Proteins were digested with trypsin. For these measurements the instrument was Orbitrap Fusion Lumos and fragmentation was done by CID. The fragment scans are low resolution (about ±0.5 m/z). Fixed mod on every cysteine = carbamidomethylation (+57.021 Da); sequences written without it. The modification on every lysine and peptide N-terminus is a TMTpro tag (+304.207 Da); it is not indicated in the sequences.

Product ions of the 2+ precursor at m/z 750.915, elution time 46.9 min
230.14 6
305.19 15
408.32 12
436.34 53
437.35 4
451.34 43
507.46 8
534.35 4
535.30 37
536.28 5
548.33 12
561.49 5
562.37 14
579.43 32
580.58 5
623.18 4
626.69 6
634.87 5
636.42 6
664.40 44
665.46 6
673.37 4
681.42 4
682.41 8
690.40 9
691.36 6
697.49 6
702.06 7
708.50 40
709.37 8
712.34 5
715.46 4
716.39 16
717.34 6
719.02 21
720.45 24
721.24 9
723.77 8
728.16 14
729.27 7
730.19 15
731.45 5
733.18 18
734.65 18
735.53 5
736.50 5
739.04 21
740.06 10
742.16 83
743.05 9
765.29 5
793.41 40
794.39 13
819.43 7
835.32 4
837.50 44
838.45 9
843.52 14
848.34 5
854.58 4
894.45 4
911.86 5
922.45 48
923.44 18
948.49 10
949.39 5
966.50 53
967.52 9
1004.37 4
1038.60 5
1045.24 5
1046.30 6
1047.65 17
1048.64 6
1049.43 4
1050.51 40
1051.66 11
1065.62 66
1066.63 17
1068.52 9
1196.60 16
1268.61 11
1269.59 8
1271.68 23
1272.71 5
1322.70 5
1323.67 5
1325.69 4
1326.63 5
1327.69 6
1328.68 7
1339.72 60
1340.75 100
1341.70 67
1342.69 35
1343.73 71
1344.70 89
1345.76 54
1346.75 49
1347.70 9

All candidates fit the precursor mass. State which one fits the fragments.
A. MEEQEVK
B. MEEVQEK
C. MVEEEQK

Option C, MVEEEQK. Counting the matched b and y ions gives 4 for A, 7 for B and 12 for C.

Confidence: 0.99
What each peak is:
742.16 → precursor-H2O^2
1065.62 → y6
966.50 → y5
436.34 → b1
922.45 → b5
664.40 → b3
837.50 → y4
451.34 → y1
1050.51 → b6
708.50 → y3
793.41 → b4
535.30 → b2
579.43 → y2
923.44 → b5 13C
1047.65 → y6-H2O
1066.63 → y6 13C
562.37 → y2-NH3
794.39 → b4 13C
408.32 → a1
1051.66 → b6 13C
948.49 → y5-H2O
838.45 → y4 13C
967.52 → y5 13C
690.40 → y3-H2O
709.37 → y3 13C
507.46 → a2
819.43 → y4-H2O
636.42 → a3
665.46 → b3 13C
580.58 → y2 13C
536.28 → b2 13C
949.39 → y5-H2O 13C
437.35 → b1 13C
894.45 → a5